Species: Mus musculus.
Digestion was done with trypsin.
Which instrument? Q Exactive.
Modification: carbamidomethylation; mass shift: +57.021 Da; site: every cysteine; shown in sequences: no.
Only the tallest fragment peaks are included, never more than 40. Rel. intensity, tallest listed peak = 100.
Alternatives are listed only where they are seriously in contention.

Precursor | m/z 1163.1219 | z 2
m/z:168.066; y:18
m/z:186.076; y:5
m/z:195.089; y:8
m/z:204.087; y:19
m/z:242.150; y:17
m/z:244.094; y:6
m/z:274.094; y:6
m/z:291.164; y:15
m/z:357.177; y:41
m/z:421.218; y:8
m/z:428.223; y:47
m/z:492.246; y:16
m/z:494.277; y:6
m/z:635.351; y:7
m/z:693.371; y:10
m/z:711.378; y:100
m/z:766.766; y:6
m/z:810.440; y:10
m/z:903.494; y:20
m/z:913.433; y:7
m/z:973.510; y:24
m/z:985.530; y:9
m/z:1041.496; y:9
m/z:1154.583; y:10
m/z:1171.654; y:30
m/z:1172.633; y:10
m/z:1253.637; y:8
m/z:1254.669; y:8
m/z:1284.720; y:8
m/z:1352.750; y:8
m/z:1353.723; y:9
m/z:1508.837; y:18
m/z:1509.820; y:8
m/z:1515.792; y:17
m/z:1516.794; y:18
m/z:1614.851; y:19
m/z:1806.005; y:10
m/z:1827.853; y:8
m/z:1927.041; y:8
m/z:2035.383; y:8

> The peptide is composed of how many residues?
A total of 21 residues.

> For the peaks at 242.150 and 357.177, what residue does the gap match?
The match is aspartate (D): gap 115.027, residue mass 115.027.

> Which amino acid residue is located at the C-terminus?
That is lysine (K).

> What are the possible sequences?
LQDYPSLSHIVVYVPSVHGSK
Estimated probability: 99%

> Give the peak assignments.
291.164: y(3); 428.223: y(4); 711.378: y(7); 810.440: y(8); 973.510: y(9); 1171.654: y(11); 1284.720: y(12); 1508.837: y(14); 1806.005: y(17); 903.494: y(17)²⁺; 242.150: b(2); 357.177: b(3); 1041.496: b(9); 1154.583: b(10); 1253.637: b(11); 1515.792: b(13); 1614.851: b(14); 693.371: y(7)-H2O; 195.089: internal HG; 244.094: internal QD; 421.218: internal PSVH; 635.351: internal PSLSHI; 1516.794: b(13) isotope

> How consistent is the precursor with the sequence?
Error +5.5 ppm vs. calculated m/z 1163.1155.